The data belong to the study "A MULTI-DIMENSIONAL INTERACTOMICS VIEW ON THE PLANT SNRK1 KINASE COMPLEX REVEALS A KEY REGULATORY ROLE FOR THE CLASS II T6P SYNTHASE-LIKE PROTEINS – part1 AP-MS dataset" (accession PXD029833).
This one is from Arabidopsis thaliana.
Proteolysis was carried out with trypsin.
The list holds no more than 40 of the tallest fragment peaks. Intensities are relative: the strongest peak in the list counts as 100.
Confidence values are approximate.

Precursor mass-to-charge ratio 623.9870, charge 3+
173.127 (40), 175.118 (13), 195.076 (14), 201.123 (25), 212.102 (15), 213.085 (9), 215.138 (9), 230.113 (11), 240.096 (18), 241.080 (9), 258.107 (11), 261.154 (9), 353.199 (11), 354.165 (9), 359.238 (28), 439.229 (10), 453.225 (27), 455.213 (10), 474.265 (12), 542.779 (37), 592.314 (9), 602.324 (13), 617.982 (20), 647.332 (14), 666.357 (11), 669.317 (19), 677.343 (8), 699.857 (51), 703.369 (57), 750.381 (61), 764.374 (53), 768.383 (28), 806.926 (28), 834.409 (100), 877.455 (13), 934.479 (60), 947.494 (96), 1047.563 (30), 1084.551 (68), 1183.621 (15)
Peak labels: y(1)+ at 175.118, LT internal at 215.138, a(2)+ at 230.113, b(2)-H2O+ at 240.096, b(2)-NH3+ at 241.080, b(2)+ at 258.107, b(3)-NH3+ at 354.165, y(3)+ at 359.238, b(8)-H2O++ at 453.225, b(4)-NH3+ at 455.213, y(4)+ at 474.265, y(9)++ at 542.779, y(10)++ at 592.314, y(5)+ at 602.324, precursor-H2O+++ at 617.982, y(11)-H2O++ at 647.332, b(6)-H2O+ at 669.317, y(12)++ at 699.857, y(6)+ at 703.369, y(13)++ at 750.381, b(7)-H2O+ at 768.383, y(14)++ at 806.926, y(7)+ at 834.409, y(8)+ at 947.494, y(9)+ at 1084.551, y(10)+ at 1183.621
Leading candidate: QELTSQVHLMTQDLAR [0.99]
Molecular formula: C78H132N24O27S
Calculated monoisotopic mass: 1868.9414 Da
Bonds covered: 12 of 15
Order taken from the database: Q1-E2, S5-Q6, L14-A15